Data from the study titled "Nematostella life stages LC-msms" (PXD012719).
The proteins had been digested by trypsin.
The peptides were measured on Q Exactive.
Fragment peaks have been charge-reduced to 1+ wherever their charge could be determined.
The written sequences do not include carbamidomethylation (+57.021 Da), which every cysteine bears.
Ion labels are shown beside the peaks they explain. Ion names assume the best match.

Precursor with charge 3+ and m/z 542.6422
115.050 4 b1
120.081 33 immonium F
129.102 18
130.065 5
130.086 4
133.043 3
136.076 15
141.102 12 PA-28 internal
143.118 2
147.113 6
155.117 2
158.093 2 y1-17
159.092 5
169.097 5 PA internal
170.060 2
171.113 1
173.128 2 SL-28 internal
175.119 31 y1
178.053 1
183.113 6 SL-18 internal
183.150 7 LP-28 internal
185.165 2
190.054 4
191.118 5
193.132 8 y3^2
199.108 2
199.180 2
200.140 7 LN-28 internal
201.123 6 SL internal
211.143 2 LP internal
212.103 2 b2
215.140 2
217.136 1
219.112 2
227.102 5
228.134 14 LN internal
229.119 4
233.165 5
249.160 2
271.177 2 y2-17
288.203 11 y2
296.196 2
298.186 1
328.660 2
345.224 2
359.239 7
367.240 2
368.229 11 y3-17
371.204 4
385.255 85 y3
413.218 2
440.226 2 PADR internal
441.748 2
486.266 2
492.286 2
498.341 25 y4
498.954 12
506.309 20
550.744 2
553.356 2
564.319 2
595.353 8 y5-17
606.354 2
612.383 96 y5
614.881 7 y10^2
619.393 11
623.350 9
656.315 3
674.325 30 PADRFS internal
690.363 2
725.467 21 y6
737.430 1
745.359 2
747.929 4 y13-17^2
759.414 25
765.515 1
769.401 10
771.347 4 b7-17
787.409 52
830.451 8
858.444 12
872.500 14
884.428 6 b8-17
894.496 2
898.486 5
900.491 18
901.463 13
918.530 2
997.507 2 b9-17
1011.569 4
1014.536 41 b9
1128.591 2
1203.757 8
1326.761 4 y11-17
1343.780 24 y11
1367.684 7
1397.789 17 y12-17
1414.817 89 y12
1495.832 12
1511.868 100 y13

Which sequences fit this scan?
#1 [Carbamyl]-APADRFSLLNLPLR (prob. 0.85)